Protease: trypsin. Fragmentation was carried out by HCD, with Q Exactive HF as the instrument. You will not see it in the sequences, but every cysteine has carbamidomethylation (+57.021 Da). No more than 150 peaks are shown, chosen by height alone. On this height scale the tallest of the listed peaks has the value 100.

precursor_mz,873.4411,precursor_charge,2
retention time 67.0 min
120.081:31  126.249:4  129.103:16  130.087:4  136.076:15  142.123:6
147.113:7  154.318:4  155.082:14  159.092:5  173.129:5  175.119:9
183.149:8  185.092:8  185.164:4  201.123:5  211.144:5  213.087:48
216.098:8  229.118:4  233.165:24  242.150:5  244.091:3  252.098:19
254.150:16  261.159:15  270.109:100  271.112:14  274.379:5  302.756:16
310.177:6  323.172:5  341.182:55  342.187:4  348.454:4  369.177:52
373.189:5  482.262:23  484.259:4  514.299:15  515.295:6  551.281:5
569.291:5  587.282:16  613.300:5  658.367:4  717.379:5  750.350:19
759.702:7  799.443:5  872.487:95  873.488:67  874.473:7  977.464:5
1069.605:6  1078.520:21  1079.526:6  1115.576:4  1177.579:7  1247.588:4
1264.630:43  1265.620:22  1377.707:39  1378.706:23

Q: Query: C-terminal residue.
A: K = lysine.

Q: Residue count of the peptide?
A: 15 amino acid residues.

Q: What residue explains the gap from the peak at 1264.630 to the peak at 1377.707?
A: The step is 113.077; leucine or isoleucine (L/I) has residue mass 113.084 and matches it.

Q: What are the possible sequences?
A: DPGVISVTNIYNYYK, probability 0.99

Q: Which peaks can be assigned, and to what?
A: 129.103: y1-H2O; 130.087: y1-NH3; 136.076: Y immonium; 147.113: y1; 155.082: int(PG); 173.129: int(IS-CO); 185.092: a2; 201.123: int(IS); 213.087: b2; 216.098: int(TN); 252.098: b3-H2O; 254.150: int(PGV); 270.109: b3; 271.112: b3 isotope; 310.177: y2; 341.182: a4; 342.187: a4 isotope; 369.177: b4; 482.262: b5; 551.281: b6-H2O; 569.291: b6; 587.282: y4; 750.350: y5; 977.464: y7; 1078.520: y8; 1079.526: y8 isotope; 1177.579: y9; 1247.588: y10-NH3; 1264.630: y10; 1377.707: y11; 1378.706: y11 isotope

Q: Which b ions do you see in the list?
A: b2, b3, b4, b5 and b6.

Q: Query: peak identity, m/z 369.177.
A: The ion observed at m/z 369.177 is b4. It represents the first 4 residues (DPGV), charge 1+.